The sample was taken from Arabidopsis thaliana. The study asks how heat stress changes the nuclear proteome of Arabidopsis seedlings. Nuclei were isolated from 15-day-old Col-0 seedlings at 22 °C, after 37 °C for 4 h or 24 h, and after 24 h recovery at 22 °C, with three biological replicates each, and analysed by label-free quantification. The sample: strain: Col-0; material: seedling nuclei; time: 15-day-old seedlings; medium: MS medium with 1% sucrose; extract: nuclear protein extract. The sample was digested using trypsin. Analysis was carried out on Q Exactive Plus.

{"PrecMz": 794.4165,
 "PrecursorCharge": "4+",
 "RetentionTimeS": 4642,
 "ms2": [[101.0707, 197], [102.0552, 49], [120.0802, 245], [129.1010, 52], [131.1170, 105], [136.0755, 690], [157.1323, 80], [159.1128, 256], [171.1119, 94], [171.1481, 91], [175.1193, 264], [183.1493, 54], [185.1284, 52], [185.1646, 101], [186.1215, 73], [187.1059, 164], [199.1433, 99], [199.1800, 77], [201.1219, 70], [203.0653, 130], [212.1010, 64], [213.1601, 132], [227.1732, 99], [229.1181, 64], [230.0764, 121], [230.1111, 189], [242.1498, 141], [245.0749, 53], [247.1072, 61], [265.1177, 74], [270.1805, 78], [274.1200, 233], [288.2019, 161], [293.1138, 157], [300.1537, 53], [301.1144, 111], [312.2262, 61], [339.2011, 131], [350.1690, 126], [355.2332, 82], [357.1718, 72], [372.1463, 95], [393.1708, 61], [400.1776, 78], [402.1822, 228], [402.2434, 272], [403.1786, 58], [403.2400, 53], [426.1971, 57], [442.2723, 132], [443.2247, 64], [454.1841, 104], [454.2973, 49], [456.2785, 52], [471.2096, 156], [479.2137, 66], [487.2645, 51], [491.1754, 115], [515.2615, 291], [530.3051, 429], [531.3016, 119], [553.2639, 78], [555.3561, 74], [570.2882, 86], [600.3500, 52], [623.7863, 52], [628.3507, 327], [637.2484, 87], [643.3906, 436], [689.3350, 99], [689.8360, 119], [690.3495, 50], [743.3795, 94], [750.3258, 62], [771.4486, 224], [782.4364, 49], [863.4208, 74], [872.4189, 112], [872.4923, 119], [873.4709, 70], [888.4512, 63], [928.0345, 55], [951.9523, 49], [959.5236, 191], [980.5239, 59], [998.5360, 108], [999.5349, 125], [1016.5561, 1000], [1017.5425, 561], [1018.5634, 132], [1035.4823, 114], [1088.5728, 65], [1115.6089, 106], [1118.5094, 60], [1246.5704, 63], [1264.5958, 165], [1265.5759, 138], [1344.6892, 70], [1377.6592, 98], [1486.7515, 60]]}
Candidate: LC(+57.02)QLIDEYTQILVVAADNVGSTQLQNIR
Certainty: low, 50%
Competing matches: IC(+57.02)QLIDEYTQILVVAADNVGSTQLQNIR [low, 50%]
Interpreted peaks (top candidate): 1016.56 is y9 | 136.08 is imm. Y | 643.39 is y5 | 530.31 is y4 | 628.35 is b5 | 515.26 is b4 | 402.24 is y3 | 175.12 is y1 | 274.12 is b2 | 402.18 is b3 | 771.45 is y6 | 101.07 is imm. Q | 959.52 is y8 | 1264.60 is b10 | 288.20 is y2 | 293.11 is int. EY | 242.15 is int. QL | 213.16 is int. LV | 999.53 is y9-NH3 | 230.08 is int. DN | 872.49 is y7 | 1035.48 is b8 | 872.42 is b7 | 301.11 is int. ADN | 998.54 is y9-H2O | 1115.61 is y10 | 185.16 is int. LV-CO | 199.14 is int. VV | 1377.66 is b11 | 743.38 is b6 | 171.11 is int. VA | 171.15 is int. VV-CO | 355.23 is int. QLI | 270.18 is int. VVA | 265.12 is int. YT | 201.12 is int. ID-CO | 1344.69 is y12 | 229.12 is int. ID | 1246.57 is b10-H2O | 312.23 is int. LVV | 247.11 is int. YT-H2O | 1118.51 is b9-H2O | 1486.75 is y14 | 245.07 is int. DE | 600.35 is a5 | 456.28 is int. TQIL | 102.06 is imm. E